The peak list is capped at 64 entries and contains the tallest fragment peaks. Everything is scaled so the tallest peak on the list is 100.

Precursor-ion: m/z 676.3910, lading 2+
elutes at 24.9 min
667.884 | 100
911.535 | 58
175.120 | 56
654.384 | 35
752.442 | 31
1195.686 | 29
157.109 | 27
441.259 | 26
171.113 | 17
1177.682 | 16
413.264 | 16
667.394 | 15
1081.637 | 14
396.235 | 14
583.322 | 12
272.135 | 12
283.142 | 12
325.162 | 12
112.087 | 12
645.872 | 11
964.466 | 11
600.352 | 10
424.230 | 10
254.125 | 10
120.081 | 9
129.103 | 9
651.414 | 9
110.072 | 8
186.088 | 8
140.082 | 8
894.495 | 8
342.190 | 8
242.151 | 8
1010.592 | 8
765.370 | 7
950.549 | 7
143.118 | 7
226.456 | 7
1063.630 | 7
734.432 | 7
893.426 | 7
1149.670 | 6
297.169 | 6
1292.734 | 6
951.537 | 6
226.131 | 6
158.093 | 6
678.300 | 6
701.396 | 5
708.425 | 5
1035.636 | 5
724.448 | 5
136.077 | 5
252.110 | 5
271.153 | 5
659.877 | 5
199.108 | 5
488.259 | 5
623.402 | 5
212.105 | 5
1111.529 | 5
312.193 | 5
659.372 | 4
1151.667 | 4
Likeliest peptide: RNAVPITPTLNR, 0.99
Formula: C58H102N20O17 | Calculated mass: 1350.7732 Da | Mass error: -4.2 ppm | Explained intensity: 67% | Cleavages seen: 9 of 11 | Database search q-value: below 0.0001 | Protein match: Alpha-S2-casein (CSN1S2, P02663) | Measured neutral mass: 1350.767 Da | Order taken from the database: P5-I6, P8-T9
Peak annotations: 112.087 imm R-NH3; 157.109 y1-H2O; 158.093 y1-NH3; 175.120 y1; 186.088 NA internal; 199.108 TP internal; 254.125 b2-NH3; 271.153 b2; 272.135 y2-NH3; 312.193 PIT internal; 325.162 b3-NH3; 342.190 b3; 413.264 a4; 424.230 b4-NH3; 441.259 b4; 583.322 y5-NH3; 600.352 y5; 667.394 prec-H2O++; 667.884 prec-NH3++; 701.396 y6; 724.448 a7; 734.432 b7-H2O; 752.442 b7; 911.535 y8; 950.549 b9; 1010.592 y9; 1035.636 a10; 1063.630 b10; 1081.637 y10; 1177.682 b11; 1195.686 y11
Probable second peptide in the scan: VAAFAQNYANQR [z=2] - 171.113 b2; 242.151 b3; 488.259 y4; 765.370 y6; 893.426 y7; 964.466 y8; 1111.529 y9

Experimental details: Digested with trypsin. Fragmentation by HCD.